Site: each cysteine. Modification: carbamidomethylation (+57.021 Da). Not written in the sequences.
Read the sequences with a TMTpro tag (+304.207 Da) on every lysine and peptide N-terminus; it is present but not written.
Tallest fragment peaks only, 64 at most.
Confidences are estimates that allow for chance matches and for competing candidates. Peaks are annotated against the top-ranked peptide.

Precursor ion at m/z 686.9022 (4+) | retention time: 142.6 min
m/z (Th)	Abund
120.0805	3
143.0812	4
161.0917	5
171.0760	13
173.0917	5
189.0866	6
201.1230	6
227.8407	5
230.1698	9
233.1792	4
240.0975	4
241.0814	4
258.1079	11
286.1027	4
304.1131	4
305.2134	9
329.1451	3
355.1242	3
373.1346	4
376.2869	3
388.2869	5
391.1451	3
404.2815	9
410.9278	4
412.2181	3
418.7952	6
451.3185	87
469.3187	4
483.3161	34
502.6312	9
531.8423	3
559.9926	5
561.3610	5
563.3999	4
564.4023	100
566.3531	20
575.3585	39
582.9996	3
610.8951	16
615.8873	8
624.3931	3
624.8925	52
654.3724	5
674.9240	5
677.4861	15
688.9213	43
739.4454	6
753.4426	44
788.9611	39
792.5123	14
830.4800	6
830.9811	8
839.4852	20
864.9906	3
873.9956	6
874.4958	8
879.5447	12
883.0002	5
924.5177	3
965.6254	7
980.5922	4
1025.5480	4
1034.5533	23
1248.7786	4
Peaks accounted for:
564.40  y2
451.32  y1
624.89  b6++
753.44  b8++
688.92  b7++
575.36  b5++
788.96  b9++
483.32  b3++
1034.55  b14++
566.35  b5-H2O++
839.49  b10++
677.49  y3
792.51  y4
171.08  int TS-H2O
879.54  y5
258.11  int QE
404.28  b1
305.21  cleaved tag
874.50  b11-NH3++
830.98  b10-H2O++ 13C
615.89  b6-H2O++
965.63  b3
874.00  b11-H2O++
189.09  int TS
418.80  b2++
830.48  b10-H2O++
883.00  b11++
173.09  int AT
161.09  int TS-CO
1025.55  b14-H2O++
240.10  int QE-H2O
286.10  int TSD-H2O
1248.78  b6
304.11  int TSD
980.59  y6
391.15  int STSD
329.15  int QEA
924.52  b12-H2O++
376.29  a1
412.22  int PSVQ
531.84  b4++
Best match: VKEPSVQEATSTSDILK
Probability: 0.99
Error: +0.3 ppm | Protein's organism: Homo sapiens | Precursor neutral mass: 2743.580 Da

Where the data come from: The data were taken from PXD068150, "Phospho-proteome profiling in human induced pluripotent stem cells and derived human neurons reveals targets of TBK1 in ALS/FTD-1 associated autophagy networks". Sample species: Homo sapiens. Conditions of this sample: method: TMTpro 18-plex, Orbitrap HCD MS2. The protease used was trypsin. The fragmentation method was HCD.